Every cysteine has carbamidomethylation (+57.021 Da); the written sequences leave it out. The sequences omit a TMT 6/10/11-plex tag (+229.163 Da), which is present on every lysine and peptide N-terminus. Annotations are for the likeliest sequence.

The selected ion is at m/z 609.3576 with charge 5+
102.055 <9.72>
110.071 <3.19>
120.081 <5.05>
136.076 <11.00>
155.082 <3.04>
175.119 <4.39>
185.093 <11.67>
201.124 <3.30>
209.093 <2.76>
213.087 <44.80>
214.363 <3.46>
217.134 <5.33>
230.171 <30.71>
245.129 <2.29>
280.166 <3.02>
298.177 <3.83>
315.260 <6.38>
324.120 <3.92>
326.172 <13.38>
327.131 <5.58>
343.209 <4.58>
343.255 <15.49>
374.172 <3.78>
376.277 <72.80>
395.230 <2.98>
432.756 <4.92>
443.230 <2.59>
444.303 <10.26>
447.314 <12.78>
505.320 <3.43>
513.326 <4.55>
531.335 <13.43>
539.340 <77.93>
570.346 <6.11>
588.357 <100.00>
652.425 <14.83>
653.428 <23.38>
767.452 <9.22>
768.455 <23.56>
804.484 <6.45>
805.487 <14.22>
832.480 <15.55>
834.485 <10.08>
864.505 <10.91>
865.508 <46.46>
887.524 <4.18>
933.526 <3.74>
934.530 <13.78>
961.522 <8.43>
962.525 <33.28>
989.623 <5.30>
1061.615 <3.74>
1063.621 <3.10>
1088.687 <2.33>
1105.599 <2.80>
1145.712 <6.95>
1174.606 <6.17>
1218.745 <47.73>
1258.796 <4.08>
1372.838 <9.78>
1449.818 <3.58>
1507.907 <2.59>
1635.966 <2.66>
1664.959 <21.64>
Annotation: 376.277 (y1 +K) | 447.314 (y2 +A) | 989.623 (b5) | 1088.687 (b6 +V) | 1145.712 (b7 +G) | 1258.796 (b8 +I) | 1372.838 (b9 +N) | 768.455 (b10^2+ +Y) | 832.480 (b11^2+ +Q) | 280.166 (internal-PTV-H2O) | 298.177 (internal-PTV) | 327.131 (internal-PGGD) | 395.230 (internal-PPTV) | 120.081 (imm F) | 136.076 (imm Y) | 230.171 (whole tag)
Interpretation: PTGFKVGINYQPPTVVPGGDLAK
Probability: 99%
Modified residues: only the fixed ones; Elemental formula: C133[13C]12H231N30[15N]3O37; Matched intensity: 25%; Observed mass: 3041.752 Da; Specificity: one end was not made by the enzyme

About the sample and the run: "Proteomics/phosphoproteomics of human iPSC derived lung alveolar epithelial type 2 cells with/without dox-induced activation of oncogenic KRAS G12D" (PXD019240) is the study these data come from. Source organism: Homo sapiens. Sample conditions: strain: iPSC line with NKX2-1 GFP and SFTPC tdTomato reporters; material: iPSC-derived alveolar epithelial type 2 cells; genotype: doxycycline-inducible KRAS G12D in AAVS1; extract: whole proteome; tmt mix: doxycycline vs vehicle. Proteolytic enzyme: trypsin. The instrument was Q Exactive HF-X. Peaks come from MaxQuant's processed lists, in which most multiply charged fragments are given as 1+.